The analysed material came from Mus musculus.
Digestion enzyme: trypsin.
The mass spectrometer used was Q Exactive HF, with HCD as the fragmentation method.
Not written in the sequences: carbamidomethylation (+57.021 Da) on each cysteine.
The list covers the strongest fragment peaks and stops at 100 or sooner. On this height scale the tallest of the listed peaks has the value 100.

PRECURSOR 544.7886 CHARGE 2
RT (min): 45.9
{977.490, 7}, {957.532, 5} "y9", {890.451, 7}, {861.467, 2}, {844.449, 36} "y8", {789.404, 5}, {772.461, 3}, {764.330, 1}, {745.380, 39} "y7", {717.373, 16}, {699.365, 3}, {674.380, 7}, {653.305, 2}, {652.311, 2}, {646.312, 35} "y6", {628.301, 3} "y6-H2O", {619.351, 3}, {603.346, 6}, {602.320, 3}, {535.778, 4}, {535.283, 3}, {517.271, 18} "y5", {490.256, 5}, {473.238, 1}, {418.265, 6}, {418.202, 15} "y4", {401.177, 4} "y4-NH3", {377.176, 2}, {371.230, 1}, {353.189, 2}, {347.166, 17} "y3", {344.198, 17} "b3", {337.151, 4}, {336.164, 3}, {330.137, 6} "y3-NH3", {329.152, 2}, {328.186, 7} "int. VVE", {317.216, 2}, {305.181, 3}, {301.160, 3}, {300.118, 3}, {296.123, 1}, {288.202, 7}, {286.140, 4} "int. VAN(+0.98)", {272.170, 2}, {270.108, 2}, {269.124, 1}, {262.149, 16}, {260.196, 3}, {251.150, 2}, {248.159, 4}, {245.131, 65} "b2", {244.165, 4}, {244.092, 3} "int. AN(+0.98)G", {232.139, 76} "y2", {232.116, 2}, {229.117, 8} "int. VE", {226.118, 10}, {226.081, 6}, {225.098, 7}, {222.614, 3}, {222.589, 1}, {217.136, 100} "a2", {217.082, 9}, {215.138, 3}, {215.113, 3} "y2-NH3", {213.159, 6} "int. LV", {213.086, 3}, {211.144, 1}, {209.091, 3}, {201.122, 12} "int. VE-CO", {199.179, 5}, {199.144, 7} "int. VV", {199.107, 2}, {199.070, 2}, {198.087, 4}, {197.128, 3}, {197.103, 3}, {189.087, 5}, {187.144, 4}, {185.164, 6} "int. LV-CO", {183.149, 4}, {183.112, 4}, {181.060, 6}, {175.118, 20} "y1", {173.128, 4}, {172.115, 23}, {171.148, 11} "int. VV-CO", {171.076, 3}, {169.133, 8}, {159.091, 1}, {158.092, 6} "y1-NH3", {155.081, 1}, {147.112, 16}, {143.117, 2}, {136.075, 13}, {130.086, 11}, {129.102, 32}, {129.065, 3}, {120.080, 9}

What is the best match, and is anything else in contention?
MLVVEVAN(+0.98)GR (near certain)

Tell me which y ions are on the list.
y1, y2, y3, y4, y5, y6, y7, y8 and y9.

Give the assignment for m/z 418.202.
At m/z 418.202 the ion is y4, which denotes the last 4 residues (ANGR), charge 1+.